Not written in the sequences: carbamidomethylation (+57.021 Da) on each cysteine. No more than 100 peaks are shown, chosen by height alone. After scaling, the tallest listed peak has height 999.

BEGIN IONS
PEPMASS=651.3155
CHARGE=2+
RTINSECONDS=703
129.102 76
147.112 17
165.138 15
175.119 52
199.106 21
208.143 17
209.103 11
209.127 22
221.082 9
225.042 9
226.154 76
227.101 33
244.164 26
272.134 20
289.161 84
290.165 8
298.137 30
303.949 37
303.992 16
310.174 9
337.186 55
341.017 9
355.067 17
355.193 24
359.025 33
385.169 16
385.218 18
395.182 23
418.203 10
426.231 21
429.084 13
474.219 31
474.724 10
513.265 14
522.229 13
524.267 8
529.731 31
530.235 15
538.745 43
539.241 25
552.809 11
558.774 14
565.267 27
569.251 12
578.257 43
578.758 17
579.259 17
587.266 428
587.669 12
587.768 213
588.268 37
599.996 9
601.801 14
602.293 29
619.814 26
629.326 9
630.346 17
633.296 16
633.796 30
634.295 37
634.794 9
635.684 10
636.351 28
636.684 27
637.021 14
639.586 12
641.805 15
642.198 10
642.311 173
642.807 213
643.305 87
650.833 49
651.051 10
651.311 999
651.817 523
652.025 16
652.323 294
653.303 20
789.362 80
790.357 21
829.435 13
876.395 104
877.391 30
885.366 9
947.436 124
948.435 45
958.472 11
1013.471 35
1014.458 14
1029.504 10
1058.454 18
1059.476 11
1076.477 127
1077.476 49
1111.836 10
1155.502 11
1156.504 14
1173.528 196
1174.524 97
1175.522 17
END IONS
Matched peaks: {"175.119": "y1", "199.106": "internal PE-CO", "208.143": "b2-H2O", "209.127": "b2-NH3", "226.154": "b2", "227.101": "internal PE", "272.134": "y2-NH3", "289.161": "y2", "290.165": "y2 M+1", "298.137": "internal PEA", "337.186": "b3-H2O", "355.193": "b3", "385.169": "internal PEAS", "395.182": "y6^2", "418.203": "y3", "426.231": "b4", "474.219": "y8^2", "474.724": "y8^2 M+1", "513.265": "b5", "522.229": "internal PEASH", "529.731": "y9-H2O^2", "530.235": "y9-H2O^2 M+1", "538.745": "y9^2", "565.267": "y4", "578.257": "y10-H2O^2", "578.758": "y10-H2O^2 M+1", "579.259": "y10-H2O^2 M+2", "587.266": "y10^2", "587.768": "y10^2 M+1", "588.268": "y10^2 M+2", "633.296": "b6-NH3", "634.295": "y5-H2O", "642.311": "precursor-H2O^2", "642.807": "precursor-NH3^2", "643.305": "precursor-NH3^2 M+1", "651.311": "precursor^2", "651.817": "precursor^2 M+1", "652.323": "precursor^2 M+2", "789.362": "y6", "876.395": "y7", "877.391": "y7 M+1", "947.436": "y8", "948.435": "y8 M+1", "1013.471": "b9", "1058.454": "y9-H2O", "1076.477": "y9", "1077.476": "y9 M+1", "1155.502": "y10-H2O", "1156.504": "y10-NH3", "1173.528": "y10", "1174.524": "y10 M+1", "1175.522": "y10 M+2"}
Proposed peptide: KPEASHSFENR
Confidence: 0.99
Molecular formula: C55H84N18O19; Monoisotopic mass: 1300.6160 Da; Precursor mass error: +0.3 ppm; Share of listed intensity explained: 85%; Cleavages seen: 9 of 10; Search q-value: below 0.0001; From protein: Isoform 2 of NADH dehydrogenase [ubiquinone] flavoprotein 3, mitochondrial (NDUFV3, P56181-2); Protein's organism: Homo sapiens; Order not fixed by the main ion series: H6-S7

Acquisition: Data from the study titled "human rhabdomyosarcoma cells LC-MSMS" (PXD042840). The sample was obtained from Homo sapiens. The study asks how the traditional medicine Pien Tze Huang (PZH) inhibits enterovirus A71 replication. Human rhabdomyosarcoma (RD) cells infected with EV-A71 were treated with PZH or PBS for 24 h, and whole-cell proteomes were compared by label-free quantitative proteomics. Sample details: run type: blank. Digestion was done with trypsin. MS/MS on Q Exactive HF, fragmentation by HCD.